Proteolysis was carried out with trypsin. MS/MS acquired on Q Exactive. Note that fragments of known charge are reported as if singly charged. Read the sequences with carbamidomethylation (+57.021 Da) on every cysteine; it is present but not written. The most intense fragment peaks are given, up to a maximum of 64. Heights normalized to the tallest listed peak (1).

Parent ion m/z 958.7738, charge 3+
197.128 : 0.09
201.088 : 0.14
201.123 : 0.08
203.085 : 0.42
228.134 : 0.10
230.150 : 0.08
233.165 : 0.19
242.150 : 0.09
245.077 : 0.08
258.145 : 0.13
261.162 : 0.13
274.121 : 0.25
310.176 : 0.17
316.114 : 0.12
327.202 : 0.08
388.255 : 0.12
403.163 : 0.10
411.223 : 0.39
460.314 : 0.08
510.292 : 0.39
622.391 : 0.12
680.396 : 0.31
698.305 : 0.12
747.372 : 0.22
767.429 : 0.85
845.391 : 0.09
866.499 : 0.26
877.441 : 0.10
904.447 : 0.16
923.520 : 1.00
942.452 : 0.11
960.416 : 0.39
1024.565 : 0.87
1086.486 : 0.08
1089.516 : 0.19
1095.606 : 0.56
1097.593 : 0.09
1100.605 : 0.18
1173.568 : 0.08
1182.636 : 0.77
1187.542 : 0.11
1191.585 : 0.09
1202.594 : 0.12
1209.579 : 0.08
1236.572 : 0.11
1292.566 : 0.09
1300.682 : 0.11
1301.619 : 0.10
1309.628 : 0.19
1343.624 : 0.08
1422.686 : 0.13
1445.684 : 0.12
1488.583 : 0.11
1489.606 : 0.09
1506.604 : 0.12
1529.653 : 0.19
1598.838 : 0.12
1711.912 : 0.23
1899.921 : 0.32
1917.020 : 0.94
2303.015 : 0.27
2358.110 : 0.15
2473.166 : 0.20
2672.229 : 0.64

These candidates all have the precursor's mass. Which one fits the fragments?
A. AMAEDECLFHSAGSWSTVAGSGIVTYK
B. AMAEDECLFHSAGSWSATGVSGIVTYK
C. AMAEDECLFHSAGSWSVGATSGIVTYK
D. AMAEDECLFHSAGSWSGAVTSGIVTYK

Selected: B, AMAEDECLFHSAGSWSATGVSGIVTYK. Matched ions (b and y): 14 for A, 17 for B, 14 for C and 14 for D.

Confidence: 99%
Fragment matches:
923.520: y9
1024.565: y10
767.429: y7
1182.636: y12
2672.229: y25
1095.606: y11
203.085: b2
411.223: y3
510.292: y4
680.396: y6
866.499: y8
274.121: b3
310.176: y2
904.447: y18++
201.088: int. AE
258.145: int. TGV
316.114: int. AED
1506.604: b14
1488.583: b14-H2O
1236.572: y23++
403.163: b4
245.077: int. ED
201.123: int. VT